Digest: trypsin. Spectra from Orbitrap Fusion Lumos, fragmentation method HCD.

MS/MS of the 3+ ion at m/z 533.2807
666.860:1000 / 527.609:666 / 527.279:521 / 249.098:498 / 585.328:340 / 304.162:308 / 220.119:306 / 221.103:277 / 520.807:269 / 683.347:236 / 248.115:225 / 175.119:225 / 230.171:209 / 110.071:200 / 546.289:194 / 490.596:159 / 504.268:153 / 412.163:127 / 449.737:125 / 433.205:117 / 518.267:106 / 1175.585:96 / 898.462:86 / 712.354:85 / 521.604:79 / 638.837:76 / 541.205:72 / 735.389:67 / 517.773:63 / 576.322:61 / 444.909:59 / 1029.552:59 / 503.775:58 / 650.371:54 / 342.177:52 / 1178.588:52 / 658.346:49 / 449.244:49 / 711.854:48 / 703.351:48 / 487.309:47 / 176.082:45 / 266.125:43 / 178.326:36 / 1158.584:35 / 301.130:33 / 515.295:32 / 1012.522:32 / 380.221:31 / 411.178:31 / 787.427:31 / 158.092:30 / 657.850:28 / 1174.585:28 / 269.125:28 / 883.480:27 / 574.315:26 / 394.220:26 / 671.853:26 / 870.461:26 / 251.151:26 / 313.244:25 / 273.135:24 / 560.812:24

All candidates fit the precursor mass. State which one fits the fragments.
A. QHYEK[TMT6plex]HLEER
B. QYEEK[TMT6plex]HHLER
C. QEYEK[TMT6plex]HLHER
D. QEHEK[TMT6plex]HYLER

Candidate A. b and y ion matches: 11 for A, 4 for B, 4 for C and 4 for D.

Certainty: almost certain
Peak labels: {"imm(H)": 110.071, "y(1)-NH3": 158.092, "y(1)": 175.119, "cleaved tag": 230.171, "b(2)-H2O": 248.115, "b(2)-NH3": 249.098, "int HL": 251.151, "b(2)": 266.125, "int HY-CO": 273.135, "int HY": 301.130, "y(2)": 304.162, "y(5)++": 342.177, "b(3)-H2O": 411.178, "b(3)-NH3": 412.163, "y(3)": 433.205, "y(8)+++": 444.909, "b(5)-H2O++": 449.244, "b(5)-NH3++": 449.737, "int EK[TMT6plex]": 487.309, "y(9)+++": 490.596, "b(6)-H2O++": 517.773, "b(6)-NH3++": 518.267, "y(6)++": 520.807, "prec-H2O+++": 527.279, "prec-NH3+++": 527.609, "b(4)-NH3": 541.205, "y(4)": 546.289, "b(7)-H2O++": 574.315, "y(7)-H2O++": 576.322, "y(7)++": 585.328, "b(8)-H2O++": 638.837, "int YEK[TMT6plex]": 650.371, "y(8)-H2O++": 657.850, "y(8)-NH3++": 658.346, "y(8)++": 666.860, "y(5)": 683.347, "b(9)-H2O++": 703.351, "y(9)++": 735.389, "int HYEK[TMT6plex]": 787.427, "b(5)-NH3": 898.462}